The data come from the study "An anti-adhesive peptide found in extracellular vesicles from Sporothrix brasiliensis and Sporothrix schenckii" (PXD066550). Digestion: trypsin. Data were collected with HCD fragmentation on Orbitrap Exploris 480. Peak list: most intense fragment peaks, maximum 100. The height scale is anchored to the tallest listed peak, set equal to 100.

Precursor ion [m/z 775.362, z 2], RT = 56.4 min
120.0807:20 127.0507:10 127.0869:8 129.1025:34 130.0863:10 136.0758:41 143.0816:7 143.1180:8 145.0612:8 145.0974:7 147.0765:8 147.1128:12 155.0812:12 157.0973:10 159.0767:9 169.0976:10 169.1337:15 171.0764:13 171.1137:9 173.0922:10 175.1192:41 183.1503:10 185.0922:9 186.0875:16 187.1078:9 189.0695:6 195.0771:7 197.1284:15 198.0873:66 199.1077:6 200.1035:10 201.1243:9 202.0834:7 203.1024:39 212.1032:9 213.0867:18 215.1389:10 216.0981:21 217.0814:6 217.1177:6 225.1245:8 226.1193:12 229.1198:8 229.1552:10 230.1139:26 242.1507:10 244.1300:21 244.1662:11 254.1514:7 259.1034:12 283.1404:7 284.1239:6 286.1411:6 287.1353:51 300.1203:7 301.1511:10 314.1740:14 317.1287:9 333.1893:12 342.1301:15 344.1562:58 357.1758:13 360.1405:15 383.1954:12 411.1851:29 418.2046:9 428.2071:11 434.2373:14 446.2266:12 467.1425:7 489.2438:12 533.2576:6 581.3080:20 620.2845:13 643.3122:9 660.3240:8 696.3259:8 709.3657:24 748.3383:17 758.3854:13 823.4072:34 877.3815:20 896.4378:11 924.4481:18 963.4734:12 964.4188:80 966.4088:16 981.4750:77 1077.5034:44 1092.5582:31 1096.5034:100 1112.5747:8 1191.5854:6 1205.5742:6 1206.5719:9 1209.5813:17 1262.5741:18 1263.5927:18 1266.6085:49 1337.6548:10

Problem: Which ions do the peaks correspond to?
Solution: 175.1192 is y1; 418.2046 is y3; 489.2438 is y4; 620.2845 is y5; 748.3383 is y6; 877.3815 is y7; 964.4188 is y8; 1077.5034 is y9; 1205.5742 is y10; 1262.5741 is y11; 157.0973 is b2; 129.1025 is a2

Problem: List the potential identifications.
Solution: VGMGQLSEQMAQDR [99%]